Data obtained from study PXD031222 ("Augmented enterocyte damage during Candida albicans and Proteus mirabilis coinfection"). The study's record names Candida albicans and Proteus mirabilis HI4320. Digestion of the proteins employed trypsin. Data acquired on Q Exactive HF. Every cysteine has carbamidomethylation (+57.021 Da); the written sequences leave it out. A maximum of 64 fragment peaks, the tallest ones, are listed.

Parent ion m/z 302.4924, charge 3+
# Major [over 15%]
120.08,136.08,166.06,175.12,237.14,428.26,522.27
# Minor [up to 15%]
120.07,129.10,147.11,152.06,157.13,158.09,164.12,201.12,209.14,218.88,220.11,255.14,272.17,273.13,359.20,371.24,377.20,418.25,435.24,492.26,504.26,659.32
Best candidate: FVHYSPR
ID confidence: 99%
Elemental formula: C43H60N12O10; Precursor mass error: -0.2 ppm; Share of listed intensity explained: 65%; From protein: UDP-N-acetylmuramate--L-alanyl-gamma-D-glutamyl-meso-2,6-diaminoheptandioate ligase (mpl, B4F299); Location: 173-179; Species: Proteus mirabilis; Precursor neutral mass: 904.455 Da; Order not fixed by the main ion series: F1-V2
Identified fragments: imm(F) at 120.08, y(4) at 522.27, y(1) at 175.12, int(VH) at 237.14, imm(Y) at 136.08, y(3) at 359.20, y(2) at 272.17, y(2)-17 at 255.14, y(1)-17 at 158.09, int(VH-28) at 209.14, y(5) at 659.32, y(4)-18 at 504.26